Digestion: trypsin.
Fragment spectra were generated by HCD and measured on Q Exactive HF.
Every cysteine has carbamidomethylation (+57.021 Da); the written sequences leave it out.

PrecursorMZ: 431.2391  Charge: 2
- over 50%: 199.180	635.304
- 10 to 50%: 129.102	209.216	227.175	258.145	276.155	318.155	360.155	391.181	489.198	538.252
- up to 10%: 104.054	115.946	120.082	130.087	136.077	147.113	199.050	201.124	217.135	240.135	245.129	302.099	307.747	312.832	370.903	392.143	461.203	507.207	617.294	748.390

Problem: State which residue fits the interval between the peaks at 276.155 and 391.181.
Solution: The residue mass of aspartate (D) is 115.027, which matches the gap of 115.026.

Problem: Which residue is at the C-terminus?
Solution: Residue: lysine (K).

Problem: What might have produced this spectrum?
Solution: ILPFDEK [near certain, 99%]

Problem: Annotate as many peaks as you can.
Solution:
imm(F): 120.08
y1-H2O: 129.10
y1-NH3: 130.09
y1: 147.11
a2: 199.18
int. PF-CO: 217.14
b2: 227.18
int. PF: 245.13
y2-H2O: 258.15
y2: 276.16
y5++: 318.16
int. PFD: 360.16
y3: 391.18
int. FDE: 392.14
int. PFDE: 489.20
y4: 538.25
y5-H2O: 617.29
y5: 635.30
y6: 748.39

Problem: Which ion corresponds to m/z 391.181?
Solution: m/z: 391.181 | Ion: y3 | Description: the last 3 residues (DEK), charge 1+

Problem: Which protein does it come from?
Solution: UDP-N-acetylmuramate--L-alanine ligase (murC, A0A3Q8CCA5, Liquorilactobacillus nagelii), residues 53 to 59; it is shared, with other genes numbering 1.